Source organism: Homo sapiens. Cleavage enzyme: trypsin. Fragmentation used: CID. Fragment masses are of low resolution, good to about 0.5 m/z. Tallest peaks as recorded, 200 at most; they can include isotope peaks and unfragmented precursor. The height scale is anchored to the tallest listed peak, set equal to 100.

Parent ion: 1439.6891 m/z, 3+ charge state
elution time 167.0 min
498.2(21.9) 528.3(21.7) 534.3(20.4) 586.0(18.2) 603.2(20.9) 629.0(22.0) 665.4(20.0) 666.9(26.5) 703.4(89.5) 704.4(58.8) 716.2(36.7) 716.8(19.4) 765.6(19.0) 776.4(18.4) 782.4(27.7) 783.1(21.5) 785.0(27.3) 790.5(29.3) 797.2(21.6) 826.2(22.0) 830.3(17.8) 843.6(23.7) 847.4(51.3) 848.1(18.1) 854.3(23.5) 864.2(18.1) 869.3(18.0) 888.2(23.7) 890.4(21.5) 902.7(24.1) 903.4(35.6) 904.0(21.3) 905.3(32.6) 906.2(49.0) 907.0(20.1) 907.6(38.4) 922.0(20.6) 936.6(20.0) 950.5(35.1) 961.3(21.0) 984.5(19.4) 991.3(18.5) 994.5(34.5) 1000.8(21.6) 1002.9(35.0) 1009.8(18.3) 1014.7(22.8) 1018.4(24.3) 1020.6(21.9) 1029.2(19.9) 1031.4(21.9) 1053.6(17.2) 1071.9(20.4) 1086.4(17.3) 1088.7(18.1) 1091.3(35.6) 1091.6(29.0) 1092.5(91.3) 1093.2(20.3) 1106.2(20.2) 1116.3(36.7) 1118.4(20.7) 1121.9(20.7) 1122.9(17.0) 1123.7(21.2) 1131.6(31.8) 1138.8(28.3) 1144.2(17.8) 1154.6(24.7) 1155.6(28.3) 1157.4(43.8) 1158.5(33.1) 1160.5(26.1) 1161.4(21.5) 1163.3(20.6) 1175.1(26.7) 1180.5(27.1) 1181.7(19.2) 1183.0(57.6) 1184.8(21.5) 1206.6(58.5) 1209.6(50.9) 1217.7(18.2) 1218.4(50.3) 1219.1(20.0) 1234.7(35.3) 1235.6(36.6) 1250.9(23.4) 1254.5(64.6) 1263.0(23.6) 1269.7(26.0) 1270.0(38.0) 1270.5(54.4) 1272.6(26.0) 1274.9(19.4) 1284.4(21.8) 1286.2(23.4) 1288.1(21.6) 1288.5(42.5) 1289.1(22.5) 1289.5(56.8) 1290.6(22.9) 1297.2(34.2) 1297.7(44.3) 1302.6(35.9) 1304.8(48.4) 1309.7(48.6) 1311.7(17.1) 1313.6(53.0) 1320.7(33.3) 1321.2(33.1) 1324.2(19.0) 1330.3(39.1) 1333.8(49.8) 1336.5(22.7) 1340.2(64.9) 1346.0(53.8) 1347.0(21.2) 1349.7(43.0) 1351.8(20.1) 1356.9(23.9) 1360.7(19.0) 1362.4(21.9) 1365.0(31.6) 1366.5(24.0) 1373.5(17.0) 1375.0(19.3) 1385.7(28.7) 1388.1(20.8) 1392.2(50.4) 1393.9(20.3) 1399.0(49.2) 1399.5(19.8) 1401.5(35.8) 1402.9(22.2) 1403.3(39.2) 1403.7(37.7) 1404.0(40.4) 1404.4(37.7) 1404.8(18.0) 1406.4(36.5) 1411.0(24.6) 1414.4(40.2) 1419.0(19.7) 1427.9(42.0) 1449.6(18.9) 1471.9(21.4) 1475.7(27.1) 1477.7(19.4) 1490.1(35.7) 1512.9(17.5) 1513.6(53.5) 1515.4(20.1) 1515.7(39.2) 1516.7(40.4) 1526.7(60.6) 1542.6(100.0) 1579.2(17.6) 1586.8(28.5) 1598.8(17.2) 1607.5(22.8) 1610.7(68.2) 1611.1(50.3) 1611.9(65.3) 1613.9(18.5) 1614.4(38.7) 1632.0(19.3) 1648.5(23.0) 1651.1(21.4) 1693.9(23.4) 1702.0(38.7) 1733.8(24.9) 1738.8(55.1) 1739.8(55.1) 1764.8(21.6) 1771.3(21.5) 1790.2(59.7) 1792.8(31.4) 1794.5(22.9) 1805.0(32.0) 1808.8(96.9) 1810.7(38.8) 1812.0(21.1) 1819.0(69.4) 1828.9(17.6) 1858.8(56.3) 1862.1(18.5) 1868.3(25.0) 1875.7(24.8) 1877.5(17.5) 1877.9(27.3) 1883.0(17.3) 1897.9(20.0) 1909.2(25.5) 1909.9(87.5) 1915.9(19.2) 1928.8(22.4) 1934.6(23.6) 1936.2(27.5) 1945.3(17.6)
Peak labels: 498.2 is y4 | 903.4 is y7 +YLE | 1031.4 is y8 +Q | 1160.5 is y9 +E | 1288.5 is y10 +Q | 1515.7 is y12 +NL | 1875.7 is y15 +SC[+57.0215]L | 1254.5 is y20(2+) | 1404.0 is y23(2+) +VQA | 1542.6 is y25(2+) +NY | 703.4 is b4 | 790.5 is b5 +S | 1234.7 is b9 | 1610.7 is b12 +NYV | 1738.8 is b13 +Q | 1515.4 is b24(2+) | 1401.5 is y11 or b22(2+) | 1161.4 is y9 M+1 | 1516.7 is y12 M+1 | 1739.8 is b13 M+1
Interpretation: [+304.2071]-LGEVSVESENYVQAVEEFQSC[+57.0215]LNLQEQYLEAHDR
Posterior probability: 90%
Formula: C180[13C]7H287N47[15N]2O66S; Matched intensity: 14%; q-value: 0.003; Protein match: Nuclear autoantigenic sperm protein (NASP, P49321); Residues: 548-581; Organism: Homo sapiens; Observed mass: 4316.045 Da